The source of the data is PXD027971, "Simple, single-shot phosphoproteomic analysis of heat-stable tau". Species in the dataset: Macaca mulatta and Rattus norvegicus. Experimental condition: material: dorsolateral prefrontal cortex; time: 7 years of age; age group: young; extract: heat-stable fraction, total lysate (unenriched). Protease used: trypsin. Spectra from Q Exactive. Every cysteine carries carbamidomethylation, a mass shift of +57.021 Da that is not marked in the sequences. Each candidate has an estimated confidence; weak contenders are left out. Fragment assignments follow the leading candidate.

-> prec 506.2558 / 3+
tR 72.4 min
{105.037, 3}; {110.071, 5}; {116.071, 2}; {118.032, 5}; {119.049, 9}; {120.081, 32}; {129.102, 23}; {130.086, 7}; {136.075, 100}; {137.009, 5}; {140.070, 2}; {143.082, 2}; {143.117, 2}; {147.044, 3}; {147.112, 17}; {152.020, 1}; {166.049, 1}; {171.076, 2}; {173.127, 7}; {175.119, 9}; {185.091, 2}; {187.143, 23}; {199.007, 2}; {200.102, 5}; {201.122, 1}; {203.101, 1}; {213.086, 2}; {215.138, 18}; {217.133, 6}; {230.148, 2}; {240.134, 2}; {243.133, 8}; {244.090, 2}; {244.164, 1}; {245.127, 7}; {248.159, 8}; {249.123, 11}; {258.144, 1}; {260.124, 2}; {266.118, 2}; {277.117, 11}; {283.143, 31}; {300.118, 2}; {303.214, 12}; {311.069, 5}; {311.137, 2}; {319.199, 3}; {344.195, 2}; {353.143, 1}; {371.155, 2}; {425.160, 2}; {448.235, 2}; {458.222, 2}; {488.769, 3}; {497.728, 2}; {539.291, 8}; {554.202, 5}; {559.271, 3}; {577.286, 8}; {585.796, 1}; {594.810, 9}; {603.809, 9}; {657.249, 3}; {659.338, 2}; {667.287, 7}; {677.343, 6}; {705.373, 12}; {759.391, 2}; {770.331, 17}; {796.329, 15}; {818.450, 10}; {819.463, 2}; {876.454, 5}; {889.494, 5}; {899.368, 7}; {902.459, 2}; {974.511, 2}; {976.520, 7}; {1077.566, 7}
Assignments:
136.08 → imm. Y
120.08 → imm. F
283.14 → a2
129.10 → y1-H2O
147.11 → y1
705.37 → y6
249.12 → internal FE-CO
277.12 → internal FE
818.45 → y7
603.81 → y11++
594.81 → y11-H2O++
577.29 → y5
539.29 → y10++
248.16 → y2
130.09 → y1-NH3
976.52 → y9
1077.57 → y10
677.34 → y12++
889.49 → y8
319.20 → y3
559.27 → y5-H2O
488.77 → y9++
448.24 → y4
311.14 → b2
116.07 → y2-NH3++
458.22 → internal KEEA
240.13 → internal KE-H2O
260.12 → internal TSA
230.15 → y2-H2O
258.14 → internal KE
Likeliest peptide: YFETSALKEEATK
Assignment confidence: firm, 99%
Not ruled out: -
Formula: C68H105N15O24 | Calculated mass: 1515.7457 Da | Mass error: -0.1 ppm | Bonds covered: 12 of 12 | Measured neutral mass: 1515.746 Da | Residues the ladder does not order: none